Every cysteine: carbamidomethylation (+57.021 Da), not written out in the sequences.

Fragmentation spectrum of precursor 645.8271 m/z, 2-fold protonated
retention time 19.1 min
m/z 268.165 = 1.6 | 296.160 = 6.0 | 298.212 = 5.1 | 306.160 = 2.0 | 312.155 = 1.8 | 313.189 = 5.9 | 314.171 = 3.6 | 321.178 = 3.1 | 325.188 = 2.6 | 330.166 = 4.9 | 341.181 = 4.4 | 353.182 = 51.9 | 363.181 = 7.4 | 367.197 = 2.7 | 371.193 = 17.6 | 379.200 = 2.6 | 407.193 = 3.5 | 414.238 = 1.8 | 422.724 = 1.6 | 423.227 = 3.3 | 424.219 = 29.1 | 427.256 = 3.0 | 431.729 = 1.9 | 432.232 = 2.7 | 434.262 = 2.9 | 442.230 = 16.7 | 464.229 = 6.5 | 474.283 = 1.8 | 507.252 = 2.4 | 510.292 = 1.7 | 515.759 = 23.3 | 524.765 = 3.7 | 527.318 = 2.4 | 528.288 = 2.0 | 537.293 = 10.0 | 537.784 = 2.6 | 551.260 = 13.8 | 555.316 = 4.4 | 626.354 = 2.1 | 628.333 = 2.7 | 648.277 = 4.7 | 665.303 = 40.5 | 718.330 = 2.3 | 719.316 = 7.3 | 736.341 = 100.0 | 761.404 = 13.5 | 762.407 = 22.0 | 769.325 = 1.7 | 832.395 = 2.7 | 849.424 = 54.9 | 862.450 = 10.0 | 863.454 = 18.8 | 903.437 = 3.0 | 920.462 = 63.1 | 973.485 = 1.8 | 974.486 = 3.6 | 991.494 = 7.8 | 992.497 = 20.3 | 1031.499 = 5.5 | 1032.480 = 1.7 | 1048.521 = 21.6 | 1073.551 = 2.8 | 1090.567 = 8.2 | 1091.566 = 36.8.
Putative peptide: ELQALANSTGMR - 0.99
Formula: C52H91N17O19S | Calculated monoisotopic mass: 1289.6398 Da | Mass error: -0.1 ppm | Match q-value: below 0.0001 | Source protein: DUF676 domain-containing protein (MXAN_3283, Q1D791) | Organism: Myxococcus xanthus | Precursor neutral mass: 1289.640 Da
Ions assigned:
306.160 y2
363.181 y3
464.229 y4
551.260 y5
665.303 y6
736.341 y7
849.424 y8
920.462 y9
1048.521 y10
524.765 y10(2+)
371.193 b3
442.230 b4
555.316 b5
626.354 b6
648.277 y6-17
718.330 y7-18
719.316 y7-17
832.395 y8-17
903.437 y9-17
1031.499 y10-17
515.759 y10-18(2+)
353.182 b3-18
424.219 b4-18
414.238 a4
527.318 a5
313.189 internal LQA
Likely co-fragmented peptide: VVVETPTELSSK, 2+, precursor 644.85. Ions: b3 298.212, y3 321.178, b4 427.256, y4 434.262, y7 761.404, y8 862.450, y9 991.494, y10 1090.567

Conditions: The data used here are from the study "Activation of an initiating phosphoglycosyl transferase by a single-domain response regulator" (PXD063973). Taxon: Myxococcus xanthus DK 1622. The sample: strain: DK1622 background; material: cells. enzyme=trypsin. Fragmentation by HCD; spectra measured on Orbitrap Exploris 480.